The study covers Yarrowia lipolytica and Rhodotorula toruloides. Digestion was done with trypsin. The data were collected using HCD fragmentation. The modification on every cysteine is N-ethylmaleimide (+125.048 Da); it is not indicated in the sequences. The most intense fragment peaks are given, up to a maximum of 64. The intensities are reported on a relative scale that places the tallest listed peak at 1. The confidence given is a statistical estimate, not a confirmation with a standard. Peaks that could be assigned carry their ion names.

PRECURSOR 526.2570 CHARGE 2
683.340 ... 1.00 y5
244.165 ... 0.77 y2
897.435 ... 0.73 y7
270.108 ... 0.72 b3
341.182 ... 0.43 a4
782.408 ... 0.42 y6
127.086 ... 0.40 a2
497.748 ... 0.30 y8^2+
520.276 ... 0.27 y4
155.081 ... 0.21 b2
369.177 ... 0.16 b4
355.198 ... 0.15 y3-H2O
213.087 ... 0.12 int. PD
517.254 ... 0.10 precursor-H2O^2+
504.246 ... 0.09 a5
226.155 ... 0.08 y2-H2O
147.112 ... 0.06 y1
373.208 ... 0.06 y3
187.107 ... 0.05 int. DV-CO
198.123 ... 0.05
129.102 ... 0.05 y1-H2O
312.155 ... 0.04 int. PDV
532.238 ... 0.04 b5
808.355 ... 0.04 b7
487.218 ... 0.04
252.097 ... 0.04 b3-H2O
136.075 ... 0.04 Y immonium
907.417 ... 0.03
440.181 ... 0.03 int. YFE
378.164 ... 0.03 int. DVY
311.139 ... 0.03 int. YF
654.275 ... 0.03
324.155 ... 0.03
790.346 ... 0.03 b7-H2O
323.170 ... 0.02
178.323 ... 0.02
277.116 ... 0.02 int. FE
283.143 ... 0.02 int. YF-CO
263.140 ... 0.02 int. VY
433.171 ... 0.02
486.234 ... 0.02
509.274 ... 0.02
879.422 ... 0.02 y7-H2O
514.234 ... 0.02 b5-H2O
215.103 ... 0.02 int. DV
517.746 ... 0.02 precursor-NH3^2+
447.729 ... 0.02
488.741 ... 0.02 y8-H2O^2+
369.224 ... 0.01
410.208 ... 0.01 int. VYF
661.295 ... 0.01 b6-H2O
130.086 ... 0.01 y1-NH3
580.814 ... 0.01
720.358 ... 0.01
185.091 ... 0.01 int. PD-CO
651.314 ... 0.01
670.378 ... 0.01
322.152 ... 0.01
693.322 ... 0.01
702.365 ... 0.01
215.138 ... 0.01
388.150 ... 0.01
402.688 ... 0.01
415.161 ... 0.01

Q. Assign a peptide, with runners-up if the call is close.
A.
  GPDVYFEPK | confident, 99%

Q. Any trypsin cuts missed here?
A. Missed sites: 0.

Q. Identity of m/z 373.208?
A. m/z 373.208 is y3: the last 3 residues (EPK), charge 1+.